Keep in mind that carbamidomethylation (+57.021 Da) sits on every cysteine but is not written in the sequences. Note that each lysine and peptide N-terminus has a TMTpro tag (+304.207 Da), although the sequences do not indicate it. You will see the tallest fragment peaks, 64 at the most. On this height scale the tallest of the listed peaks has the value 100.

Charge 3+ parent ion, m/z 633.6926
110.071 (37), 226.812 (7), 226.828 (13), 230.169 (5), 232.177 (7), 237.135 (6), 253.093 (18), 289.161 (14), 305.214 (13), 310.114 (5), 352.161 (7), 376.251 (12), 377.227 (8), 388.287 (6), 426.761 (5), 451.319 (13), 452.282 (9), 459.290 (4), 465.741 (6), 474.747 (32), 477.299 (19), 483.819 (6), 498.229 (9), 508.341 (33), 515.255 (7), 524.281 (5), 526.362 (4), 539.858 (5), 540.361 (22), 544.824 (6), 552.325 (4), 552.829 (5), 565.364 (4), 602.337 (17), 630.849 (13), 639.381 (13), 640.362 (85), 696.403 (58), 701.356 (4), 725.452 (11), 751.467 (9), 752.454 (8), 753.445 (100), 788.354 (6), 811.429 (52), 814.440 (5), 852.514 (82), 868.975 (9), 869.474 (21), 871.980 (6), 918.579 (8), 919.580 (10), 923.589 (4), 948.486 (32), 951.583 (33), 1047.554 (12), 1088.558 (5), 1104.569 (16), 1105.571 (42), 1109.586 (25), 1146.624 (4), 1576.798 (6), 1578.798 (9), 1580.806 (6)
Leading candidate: ATYIVVHDGMGK
Reliability: 0.99
Other possibilities: none found
Molecular formula: C73[13C]14H141N17[15N]4O23S | Monoisotopic mass: 1898.0581 Da | Error: -1.1 ppm | Matched intensity: 69% | Cleavages seen: 11 of 11 | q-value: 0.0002 | Precursor neutral mass: 1898.056 Da | Stretches of unproven order: none
Marked peaks:
110.071	H immonium
237.135	internal VH
253.093	internal HD
305.214	cleaved tag
310.114	internal HDG
352.161	internal VHD
376.251	b1
451.319	y1
459.290	b2-18
465.741	y6-18^2+
474.747	y6^2+
477.299	b2
508.341	y2
524.281	y7^2+
544.824	b7^2+
602.337	b8^2+
630.849	b9^2+
639.381	y3
640.362	b3
696.403	y4
725.452	a4
753.445	b4
811.429	y5
852.514	b5
923.589	a6
948.486	y6
951.583	b6
1047.554	y7
1146.624	y8

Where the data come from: Cleavage enzyme: trypsin. The experiment used Orbitrap Fusion Lumos as its mass spectrometer.